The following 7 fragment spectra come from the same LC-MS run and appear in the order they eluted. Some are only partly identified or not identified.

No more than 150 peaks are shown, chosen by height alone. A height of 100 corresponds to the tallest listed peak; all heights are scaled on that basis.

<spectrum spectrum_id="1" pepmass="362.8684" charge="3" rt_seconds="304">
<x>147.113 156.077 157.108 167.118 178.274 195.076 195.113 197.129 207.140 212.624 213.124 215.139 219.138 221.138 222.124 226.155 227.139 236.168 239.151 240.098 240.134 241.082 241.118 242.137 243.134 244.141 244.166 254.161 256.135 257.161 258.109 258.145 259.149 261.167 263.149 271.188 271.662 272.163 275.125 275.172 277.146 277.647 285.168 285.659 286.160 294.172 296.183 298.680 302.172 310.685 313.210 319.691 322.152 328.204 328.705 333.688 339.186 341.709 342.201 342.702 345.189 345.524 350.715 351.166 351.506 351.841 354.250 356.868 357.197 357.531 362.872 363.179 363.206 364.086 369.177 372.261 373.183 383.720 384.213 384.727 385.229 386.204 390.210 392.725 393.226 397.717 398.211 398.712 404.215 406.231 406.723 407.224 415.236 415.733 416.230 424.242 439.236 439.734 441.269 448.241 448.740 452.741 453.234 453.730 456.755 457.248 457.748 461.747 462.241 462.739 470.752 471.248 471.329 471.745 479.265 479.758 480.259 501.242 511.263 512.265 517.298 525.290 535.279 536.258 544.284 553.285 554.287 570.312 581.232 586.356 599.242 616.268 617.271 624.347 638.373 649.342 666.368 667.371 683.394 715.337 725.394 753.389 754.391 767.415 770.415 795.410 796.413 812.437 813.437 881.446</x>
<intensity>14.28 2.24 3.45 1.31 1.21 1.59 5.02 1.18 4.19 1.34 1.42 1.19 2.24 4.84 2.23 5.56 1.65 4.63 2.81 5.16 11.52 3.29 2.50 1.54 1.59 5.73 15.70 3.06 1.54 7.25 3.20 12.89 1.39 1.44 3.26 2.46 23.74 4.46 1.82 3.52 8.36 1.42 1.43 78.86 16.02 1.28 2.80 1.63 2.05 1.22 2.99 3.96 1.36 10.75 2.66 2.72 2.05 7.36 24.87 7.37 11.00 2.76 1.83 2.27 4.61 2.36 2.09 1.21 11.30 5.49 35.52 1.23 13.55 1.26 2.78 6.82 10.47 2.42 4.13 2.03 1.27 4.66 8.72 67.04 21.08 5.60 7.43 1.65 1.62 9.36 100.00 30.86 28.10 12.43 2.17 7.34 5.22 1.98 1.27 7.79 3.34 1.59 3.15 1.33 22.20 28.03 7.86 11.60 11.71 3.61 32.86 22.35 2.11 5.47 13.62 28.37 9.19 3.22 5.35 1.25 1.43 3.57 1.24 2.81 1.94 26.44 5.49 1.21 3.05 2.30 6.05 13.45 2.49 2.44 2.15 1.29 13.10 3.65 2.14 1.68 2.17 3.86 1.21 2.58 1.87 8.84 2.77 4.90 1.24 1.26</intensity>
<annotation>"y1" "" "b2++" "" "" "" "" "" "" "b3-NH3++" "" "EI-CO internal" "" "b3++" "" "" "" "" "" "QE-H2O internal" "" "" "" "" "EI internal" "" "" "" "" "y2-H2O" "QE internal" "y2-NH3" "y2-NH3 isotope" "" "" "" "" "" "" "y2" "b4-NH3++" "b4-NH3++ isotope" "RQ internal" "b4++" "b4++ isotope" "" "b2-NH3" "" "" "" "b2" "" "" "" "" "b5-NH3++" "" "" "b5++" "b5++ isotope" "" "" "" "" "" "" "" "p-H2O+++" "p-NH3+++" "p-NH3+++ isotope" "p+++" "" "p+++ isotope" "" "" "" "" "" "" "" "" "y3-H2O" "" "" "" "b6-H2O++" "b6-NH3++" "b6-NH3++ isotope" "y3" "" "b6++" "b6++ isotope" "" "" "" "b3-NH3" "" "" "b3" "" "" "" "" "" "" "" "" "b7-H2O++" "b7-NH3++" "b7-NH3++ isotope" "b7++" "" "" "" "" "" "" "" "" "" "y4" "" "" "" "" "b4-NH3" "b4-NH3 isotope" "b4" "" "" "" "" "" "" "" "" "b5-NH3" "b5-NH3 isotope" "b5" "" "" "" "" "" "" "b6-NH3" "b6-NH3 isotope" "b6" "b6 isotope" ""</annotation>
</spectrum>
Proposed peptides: {"RRQEIEQK": "80%"}

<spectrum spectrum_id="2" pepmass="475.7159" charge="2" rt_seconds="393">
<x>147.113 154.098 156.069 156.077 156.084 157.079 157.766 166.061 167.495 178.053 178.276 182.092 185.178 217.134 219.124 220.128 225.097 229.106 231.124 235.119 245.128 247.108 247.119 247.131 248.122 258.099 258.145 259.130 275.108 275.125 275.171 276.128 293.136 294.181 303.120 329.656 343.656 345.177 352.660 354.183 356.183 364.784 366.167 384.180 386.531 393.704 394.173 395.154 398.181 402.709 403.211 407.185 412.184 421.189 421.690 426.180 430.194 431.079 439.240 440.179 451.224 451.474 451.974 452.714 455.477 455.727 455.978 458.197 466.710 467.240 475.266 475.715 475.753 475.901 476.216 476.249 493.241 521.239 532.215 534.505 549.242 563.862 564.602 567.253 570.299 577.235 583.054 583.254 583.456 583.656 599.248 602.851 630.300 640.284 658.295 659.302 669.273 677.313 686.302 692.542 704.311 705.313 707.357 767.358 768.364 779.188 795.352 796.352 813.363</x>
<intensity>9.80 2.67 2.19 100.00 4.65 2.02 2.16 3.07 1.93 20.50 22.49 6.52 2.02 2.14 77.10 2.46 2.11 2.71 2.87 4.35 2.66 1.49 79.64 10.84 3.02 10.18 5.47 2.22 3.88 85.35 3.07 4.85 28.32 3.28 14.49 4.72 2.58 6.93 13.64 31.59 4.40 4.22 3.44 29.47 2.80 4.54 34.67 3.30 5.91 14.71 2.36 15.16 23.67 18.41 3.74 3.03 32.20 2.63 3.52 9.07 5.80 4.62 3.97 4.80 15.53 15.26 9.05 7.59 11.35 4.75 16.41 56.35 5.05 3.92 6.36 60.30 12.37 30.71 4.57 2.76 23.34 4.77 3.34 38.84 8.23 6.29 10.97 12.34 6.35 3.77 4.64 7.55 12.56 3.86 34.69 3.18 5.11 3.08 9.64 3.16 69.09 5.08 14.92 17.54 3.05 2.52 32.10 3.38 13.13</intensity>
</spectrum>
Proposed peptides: unassigned

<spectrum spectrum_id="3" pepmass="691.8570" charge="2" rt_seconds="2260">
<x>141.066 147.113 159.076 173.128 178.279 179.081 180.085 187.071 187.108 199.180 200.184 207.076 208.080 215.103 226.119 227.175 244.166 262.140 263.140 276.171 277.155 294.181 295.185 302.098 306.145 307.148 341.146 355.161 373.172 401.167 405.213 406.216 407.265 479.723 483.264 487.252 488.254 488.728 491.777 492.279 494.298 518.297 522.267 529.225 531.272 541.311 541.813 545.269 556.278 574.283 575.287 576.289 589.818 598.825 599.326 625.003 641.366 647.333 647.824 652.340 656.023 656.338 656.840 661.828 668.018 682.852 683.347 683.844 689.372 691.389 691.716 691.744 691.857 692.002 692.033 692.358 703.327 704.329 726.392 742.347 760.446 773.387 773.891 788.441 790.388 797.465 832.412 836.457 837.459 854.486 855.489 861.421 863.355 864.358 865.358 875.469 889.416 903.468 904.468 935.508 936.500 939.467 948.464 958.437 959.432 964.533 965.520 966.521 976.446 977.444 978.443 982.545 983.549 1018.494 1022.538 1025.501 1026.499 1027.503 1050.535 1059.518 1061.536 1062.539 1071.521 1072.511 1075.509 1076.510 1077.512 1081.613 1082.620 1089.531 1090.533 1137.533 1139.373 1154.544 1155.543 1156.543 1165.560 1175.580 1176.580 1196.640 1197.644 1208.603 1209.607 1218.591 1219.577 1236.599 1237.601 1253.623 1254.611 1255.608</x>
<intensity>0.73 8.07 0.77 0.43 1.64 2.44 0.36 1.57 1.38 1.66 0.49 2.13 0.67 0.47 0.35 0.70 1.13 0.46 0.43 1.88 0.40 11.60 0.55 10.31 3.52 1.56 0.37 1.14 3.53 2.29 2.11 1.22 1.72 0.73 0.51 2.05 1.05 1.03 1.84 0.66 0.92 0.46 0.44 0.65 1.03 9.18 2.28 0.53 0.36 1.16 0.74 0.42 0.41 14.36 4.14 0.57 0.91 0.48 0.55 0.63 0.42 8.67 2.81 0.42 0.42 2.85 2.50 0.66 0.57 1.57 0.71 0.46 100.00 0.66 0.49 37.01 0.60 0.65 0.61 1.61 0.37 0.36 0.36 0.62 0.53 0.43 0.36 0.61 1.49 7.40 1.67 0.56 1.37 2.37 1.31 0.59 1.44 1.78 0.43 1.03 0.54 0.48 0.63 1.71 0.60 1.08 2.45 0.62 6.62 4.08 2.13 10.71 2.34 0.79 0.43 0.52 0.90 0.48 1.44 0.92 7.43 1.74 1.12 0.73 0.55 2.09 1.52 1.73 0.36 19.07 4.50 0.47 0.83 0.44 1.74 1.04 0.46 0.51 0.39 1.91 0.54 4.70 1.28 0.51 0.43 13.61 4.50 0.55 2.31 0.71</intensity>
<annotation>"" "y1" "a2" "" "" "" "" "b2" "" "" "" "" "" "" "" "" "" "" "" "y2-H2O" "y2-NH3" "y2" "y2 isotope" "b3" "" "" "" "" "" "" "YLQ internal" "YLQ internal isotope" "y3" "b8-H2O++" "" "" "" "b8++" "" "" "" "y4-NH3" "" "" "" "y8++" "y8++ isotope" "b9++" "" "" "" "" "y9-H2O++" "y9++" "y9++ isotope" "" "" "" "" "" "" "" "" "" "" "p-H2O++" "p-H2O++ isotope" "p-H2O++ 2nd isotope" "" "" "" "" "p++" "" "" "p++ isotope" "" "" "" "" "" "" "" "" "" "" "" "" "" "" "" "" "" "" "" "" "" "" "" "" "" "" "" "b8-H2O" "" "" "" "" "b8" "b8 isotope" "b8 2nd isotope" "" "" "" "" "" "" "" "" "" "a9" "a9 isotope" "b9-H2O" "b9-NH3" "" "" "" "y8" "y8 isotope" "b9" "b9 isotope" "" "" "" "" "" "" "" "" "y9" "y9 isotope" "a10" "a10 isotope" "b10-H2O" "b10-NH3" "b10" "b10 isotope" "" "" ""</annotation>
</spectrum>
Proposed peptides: {"EGDNRYLQLFK": "70%"}

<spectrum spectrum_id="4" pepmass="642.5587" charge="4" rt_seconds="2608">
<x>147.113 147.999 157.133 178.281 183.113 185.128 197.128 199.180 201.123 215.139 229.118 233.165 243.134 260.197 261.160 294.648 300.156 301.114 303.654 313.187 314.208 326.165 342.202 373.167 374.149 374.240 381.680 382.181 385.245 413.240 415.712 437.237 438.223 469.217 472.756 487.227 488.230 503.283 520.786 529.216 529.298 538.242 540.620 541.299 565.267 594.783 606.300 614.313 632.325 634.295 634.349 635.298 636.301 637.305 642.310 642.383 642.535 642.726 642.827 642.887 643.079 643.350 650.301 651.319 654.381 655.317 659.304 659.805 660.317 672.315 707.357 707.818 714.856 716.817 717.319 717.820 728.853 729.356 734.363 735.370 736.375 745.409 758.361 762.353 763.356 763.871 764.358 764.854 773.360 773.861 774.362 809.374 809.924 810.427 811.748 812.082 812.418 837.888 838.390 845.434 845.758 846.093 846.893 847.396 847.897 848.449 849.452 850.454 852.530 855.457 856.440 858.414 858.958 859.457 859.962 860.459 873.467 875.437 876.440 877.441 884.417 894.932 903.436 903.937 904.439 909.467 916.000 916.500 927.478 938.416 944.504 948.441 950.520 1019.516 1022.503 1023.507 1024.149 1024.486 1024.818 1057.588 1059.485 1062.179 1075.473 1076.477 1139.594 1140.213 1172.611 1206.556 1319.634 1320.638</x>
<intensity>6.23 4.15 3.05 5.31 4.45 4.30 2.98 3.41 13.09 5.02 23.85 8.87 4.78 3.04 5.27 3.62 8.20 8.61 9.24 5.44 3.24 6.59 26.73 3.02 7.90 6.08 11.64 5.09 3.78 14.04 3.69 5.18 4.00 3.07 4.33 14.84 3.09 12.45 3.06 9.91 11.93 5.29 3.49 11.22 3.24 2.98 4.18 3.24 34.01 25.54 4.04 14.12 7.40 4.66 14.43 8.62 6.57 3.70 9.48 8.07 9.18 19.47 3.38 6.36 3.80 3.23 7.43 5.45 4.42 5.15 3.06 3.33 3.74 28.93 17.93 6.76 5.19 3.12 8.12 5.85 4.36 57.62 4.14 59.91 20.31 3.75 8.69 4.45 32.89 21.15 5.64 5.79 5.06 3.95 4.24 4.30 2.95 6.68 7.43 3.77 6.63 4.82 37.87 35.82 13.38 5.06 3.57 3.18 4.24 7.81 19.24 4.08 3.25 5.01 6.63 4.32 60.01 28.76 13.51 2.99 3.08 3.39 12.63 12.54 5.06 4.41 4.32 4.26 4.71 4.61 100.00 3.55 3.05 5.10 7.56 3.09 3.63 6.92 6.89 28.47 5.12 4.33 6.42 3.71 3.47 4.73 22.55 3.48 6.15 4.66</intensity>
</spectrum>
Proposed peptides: unknown
Some peaks fit a peptide that may have been co-isolated: LDIAQLEENLK, 2+, precursor 643.35. Ions: y1 147.113, b2 229.118, y2 260.197, b3 342.202, y3 374.240, b4 413.240, y4 503.283, b5 541.299, y5 632.325, b6 654.381, y6 745.409, y7 873.467, y8 944.504, y9 1057.588, b10 1139.594, y10 1172.611

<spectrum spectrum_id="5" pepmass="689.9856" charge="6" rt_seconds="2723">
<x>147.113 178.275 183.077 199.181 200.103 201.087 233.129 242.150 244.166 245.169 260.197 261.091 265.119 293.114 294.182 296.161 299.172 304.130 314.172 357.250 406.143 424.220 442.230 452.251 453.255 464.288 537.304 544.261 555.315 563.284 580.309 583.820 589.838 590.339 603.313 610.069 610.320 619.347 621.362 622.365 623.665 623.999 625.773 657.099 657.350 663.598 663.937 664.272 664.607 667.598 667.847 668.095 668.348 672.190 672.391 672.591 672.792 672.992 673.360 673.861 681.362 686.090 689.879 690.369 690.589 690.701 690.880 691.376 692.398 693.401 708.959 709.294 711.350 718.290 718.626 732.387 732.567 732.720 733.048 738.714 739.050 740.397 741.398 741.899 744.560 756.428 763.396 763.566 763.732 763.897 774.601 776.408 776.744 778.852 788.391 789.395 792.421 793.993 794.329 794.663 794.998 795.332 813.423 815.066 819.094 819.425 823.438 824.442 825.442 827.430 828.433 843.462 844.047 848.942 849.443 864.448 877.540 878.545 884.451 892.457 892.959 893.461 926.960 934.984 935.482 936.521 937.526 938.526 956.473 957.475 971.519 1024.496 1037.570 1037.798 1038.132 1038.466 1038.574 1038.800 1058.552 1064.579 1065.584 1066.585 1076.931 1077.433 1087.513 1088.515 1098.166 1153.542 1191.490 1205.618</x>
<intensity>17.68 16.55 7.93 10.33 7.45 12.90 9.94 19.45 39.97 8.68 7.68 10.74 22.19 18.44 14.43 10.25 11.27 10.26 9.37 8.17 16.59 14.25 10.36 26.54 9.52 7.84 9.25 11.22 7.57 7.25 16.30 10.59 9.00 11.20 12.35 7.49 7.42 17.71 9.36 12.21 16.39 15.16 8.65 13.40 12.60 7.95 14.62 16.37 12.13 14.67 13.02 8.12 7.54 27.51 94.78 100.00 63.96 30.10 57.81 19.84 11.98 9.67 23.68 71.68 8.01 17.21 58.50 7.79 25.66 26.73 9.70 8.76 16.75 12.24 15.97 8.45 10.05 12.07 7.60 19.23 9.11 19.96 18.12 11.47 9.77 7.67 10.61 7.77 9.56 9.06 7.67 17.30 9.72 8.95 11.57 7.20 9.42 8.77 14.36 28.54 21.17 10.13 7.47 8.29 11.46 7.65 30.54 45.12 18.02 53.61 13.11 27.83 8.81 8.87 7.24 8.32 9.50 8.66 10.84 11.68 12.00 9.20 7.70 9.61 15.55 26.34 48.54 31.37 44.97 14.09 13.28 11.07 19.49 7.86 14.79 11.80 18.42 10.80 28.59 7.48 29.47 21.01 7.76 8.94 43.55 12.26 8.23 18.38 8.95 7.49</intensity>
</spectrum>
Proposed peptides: unassigned
Some peaks fit a peptide that may have been co-isolated: EALQLMATYLPK, 2+, precursor 689.38. Ions: y1 147.113, b2 201.087, y2 244.166, b3 314.172, y3 357.250, b4 442.230, b5 555.315, y5 621.362, y6 692.398, y7 823.438, y8 936.521, y9 1064.579

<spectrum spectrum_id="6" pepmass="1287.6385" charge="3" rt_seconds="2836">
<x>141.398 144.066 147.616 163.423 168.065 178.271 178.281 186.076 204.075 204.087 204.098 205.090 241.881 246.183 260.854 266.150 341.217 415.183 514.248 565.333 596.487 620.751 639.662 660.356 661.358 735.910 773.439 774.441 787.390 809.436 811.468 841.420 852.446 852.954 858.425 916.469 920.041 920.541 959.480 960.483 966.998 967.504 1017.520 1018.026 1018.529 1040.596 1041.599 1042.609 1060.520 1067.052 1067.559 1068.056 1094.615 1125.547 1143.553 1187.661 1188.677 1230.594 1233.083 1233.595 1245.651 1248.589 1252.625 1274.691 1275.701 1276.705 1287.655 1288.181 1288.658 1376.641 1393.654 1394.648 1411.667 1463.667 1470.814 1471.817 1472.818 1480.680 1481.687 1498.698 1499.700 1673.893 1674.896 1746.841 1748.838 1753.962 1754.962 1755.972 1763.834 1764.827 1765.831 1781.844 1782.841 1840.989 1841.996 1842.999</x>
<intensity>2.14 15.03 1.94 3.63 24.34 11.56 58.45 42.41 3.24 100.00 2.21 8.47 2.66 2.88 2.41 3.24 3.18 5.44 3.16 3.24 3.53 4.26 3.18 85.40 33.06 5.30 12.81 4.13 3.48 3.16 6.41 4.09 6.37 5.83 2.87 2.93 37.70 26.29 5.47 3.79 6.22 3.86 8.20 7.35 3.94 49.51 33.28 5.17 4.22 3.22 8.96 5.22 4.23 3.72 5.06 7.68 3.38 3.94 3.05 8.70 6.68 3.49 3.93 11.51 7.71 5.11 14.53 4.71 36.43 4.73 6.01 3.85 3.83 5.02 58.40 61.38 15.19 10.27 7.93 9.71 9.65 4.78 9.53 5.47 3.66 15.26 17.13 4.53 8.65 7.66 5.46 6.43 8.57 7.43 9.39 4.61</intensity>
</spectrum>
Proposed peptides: none found

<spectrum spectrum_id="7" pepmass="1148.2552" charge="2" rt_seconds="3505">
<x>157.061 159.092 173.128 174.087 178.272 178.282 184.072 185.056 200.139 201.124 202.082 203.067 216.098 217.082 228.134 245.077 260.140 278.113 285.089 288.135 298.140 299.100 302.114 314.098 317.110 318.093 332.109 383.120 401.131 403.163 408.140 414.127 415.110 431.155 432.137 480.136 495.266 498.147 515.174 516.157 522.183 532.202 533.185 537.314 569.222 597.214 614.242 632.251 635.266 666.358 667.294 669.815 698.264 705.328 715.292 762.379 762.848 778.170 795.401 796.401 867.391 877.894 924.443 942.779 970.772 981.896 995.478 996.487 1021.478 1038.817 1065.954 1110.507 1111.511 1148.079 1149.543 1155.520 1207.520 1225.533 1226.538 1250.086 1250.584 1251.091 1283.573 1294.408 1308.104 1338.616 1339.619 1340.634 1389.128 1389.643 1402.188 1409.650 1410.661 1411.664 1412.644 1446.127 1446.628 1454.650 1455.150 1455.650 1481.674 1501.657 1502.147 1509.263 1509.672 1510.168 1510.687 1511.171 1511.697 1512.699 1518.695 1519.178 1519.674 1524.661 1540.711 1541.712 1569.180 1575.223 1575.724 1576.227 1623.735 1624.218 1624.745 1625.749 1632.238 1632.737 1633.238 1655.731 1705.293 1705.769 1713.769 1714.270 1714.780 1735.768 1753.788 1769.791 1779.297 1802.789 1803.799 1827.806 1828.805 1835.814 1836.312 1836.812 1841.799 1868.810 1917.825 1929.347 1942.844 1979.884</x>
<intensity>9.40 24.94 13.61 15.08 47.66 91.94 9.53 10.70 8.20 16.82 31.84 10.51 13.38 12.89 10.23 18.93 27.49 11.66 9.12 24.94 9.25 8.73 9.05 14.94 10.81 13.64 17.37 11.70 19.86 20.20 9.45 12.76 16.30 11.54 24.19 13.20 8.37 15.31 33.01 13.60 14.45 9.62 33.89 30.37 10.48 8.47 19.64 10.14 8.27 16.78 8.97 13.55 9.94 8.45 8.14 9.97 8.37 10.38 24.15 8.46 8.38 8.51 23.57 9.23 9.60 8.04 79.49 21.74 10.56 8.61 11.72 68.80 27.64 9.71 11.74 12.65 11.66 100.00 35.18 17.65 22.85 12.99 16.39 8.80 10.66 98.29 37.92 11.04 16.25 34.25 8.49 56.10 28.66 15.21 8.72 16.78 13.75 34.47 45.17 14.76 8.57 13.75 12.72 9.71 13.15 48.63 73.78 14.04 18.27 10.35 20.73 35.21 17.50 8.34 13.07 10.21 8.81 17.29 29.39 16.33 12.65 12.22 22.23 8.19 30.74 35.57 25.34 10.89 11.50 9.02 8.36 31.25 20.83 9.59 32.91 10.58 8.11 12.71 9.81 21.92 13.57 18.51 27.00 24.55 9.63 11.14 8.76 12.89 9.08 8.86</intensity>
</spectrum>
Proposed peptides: unassigned
Some peaks fit a peptide that may have been co-isolated: NSDDTVTWDEYNIQMYDRVIDFDENTALDDAEEESFRK, 4+, precursor 1148.00. Ions: b2 202.082, b3 317.110, b4 432.137, b5 533.185, y4 537.314, b6 632.251, y5 666.358, y6 795.401, y7 924.443, y8 995.478, y9 1110.507, y10 1225.533, y11 1338.616, y12 1409.650, y14 1624.745, y15 1753.788, y16 1868.810

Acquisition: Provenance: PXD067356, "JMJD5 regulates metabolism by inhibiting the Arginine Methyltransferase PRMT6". Organisms in this study: Homo sapiens and Mus musculus. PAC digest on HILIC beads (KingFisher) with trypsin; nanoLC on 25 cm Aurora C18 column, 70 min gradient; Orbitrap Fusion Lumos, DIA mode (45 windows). Experimental condition: genotype: JMJD5 catalytically dead mutant. Proteins were subjected to digestion with trypsin. Acquired on Orbitrap Fusion Lumos with HCD.